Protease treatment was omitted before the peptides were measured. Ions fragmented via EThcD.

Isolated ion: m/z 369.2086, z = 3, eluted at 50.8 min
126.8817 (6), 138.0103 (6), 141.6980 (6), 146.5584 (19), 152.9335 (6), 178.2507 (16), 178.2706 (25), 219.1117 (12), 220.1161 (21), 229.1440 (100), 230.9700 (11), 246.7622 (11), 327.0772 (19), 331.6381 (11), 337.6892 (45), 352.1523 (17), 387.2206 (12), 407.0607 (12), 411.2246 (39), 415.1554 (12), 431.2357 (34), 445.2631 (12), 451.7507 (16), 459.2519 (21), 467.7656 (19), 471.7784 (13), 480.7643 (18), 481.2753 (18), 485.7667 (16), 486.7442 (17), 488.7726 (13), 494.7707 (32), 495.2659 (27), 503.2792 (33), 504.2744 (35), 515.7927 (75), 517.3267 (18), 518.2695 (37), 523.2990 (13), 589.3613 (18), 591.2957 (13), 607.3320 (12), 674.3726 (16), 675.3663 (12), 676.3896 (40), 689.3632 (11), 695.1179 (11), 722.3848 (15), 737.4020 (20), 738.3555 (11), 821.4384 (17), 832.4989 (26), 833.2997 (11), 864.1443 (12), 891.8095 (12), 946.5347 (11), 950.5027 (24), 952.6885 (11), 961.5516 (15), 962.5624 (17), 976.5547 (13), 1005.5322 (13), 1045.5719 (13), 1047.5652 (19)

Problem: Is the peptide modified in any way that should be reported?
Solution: No.

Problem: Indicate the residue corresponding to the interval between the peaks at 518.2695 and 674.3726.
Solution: Between the peaks lies a gap of 156.1031, matching arginine (R), for which the residue mass is 156.1011.

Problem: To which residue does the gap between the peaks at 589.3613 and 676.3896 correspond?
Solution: The gap amounts to 87.0283; the matching residue is serine (S) at residue mass 87.0320.

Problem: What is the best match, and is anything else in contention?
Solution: EQRSRFLAV 0.99

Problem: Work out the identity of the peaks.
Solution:
  976.5547 y8
  589.3613 z5
  676.3896 z6
  832.4989 z7
  459.2519 b7++
  494.7707 b8++
  431.2357 c3
  518.2695 c4
  674.3726 c5
  337.6892 c5++
  821.4384 c6
  411.2246 c6++
  467.7656 c7++
  503.2792 c8++
  485.7667 b8-H2O++